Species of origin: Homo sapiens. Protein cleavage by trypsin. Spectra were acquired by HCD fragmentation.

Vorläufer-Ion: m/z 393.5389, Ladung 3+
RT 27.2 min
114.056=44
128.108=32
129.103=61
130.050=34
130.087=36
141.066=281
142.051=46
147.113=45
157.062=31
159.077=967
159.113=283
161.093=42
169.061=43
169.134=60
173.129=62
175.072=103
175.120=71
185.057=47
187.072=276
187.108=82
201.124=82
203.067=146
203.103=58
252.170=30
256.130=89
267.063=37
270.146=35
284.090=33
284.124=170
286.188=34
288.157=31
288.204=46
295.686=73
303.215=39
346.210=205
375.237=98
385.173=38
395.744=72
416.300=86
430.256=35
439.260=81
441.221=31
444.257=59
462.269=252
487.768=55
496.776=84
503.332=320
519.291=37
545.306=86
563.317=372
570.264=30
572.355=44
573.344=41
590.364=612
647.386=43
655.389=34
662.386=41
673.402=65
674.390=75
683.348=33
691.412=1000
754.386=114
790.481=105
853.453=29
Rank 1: DAN(deam)SVTSSLRK
Chance of being right: 0.99
Modifications: deamidation on N3 | Elemental formula: C47H83N15O20 | Monoisotopic mass: 1177.5939 Da | Precursor error: +0.8 ppm | Intensity explained: 70% | Bonds covered: 9 of 10 | Neutral mass: 1177.595 Da
Fragment assignments: 129.103 = y1-H2O, 130.087 = y1-NH3, 147.113 = y1, 157.062 = internal SS-H2O, 159.077 = a2, 159.113 = internal SV-CO, 169.061 = b2-H2O, 173.129 = internal VT-CO, 175.072 = internal SS, 185.057 = internal N(deam)S-H2O, 187.072 = b2, 187.108 = internal SV, 201.124 = internal VT, 203.067 = internal N(deam)S, 252.170 = y4^2, 270.146 = internal SVT-H2O, 284.090 = b3-H2O, 286.188 = y2-NH3, 288.157 = internal SVT, 295.686 = y5^2, 303.215 = y2, 346.210 = y6^2, 395.744 = y7^2, 416.300 = y3, 430.256 = y8-H2O^2, 439.260 = y8^2, 444.257 = internal SSLR, 487.768 = y9-H2O^2, 496.776 = y9^2, 503.332 = y4, 572.355 = y5-H2O, 590.364 = y5, 673.402 = y6-H2O, 674.390 = y6-NH3, 691.412 = y6, 790.481 = y7